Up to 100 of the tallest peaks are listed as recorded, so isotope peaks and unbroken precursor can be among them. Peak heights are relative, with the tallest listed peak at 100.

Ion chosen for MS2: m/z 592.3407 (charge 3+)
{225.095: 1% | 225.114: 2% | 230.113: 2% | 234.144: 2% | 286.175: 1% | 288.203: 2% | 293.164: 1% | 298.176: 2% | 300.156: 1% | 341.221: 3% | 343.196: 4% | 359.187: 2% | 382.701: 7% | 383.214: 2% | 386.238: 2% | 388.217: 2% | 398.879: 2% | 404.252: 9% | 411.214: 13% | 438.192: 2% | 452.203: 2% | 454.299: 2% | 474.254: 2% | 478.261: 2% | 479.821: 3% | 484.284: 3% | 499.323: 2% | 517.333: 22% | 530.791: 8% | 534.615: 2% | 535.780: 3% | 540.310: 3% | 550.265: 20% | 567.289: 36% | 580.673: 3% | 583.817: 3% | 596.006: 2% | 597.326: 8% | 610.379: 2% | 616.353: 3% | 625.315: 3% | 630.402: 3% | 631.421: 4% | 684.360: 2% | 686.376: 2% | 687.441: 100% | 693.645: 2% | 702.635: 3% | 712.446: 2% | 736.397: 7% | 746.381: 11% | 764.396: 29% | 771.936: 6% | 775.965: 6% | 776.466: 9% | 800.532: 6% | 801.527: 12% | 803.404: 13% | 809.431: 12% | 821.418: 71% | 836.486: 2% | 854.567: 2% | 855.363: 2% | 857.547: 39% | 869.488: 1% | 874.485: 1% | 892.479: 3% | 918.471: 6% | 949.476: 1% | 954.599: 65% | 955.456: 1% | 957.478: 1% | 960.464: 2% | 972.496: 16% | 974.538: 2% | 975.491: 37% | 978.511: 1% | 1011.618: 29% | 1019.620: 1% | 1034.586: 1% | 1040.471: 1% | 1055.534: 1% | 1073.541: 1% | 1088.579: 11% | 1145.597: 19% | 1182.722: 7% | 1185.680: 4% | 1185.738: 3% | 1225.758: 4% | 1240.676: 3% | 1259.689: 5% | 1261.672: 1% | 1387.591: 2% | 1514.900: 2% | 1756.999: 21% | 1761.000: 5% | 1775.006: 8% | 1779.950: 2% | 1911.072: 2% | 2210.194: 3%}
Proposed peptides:
1. SHPEVK(hib)GPGIGLLGISK, 90%
Molecular formula: C80H135N21O24 | Theoretical neutral mass: 1773.9989 Da | Precursor error: +0.8 ppm | Share of listed intensity explained: 70% | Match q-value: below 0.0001
Peaks accounted for: 225.095 [b2] | 234.144 [y2] | 341.221 [int. GIGL] | 382.701 [b6(2+)] | 386.238 [y4-H2O] | 404.252 [y4] | 411.214 [b7(2+)] | 499.323 [y5-H2O] | 517.333 [y5] | 535.780 [b10-H2O(2+)] | 550.265 [b5] | 597.326 [int. PEVK(hib)G] | 686.376 [b13(2+)] | 687.441 [y7] | 736.397 [a6] | 746.381 [b6-H2O] | 764.396 [b6] | 775.965 [y15(2+)] | 776.466 [y15(2+) iso1] | 800.532 [y8] | 803.404 [b7-H2O] | 821.418 [b7] | 857.547 [y9] | 918.471 [b8] | 954.599 [y10] | 957.478 [b9-H2O] | 975.491 [b9] | 1011.618 [y11] | 1088.579 [b10] | 1145.597 [b11] | 1225.758 [y12] | 1240.676 [b12-H2O] | 1775.006 [p]

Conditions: The sample is from Mus musculus. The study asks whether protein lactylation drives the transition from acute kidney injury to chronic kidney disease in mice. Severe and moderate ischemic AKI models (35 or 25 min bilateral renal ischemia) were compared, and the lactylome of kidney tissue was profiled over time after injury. Digestion protease: trypsin. Instrument used: timsTOF Pro. The peak lists were processed by MaxQuant, which moves fragments of known charge to their 1+ m/z.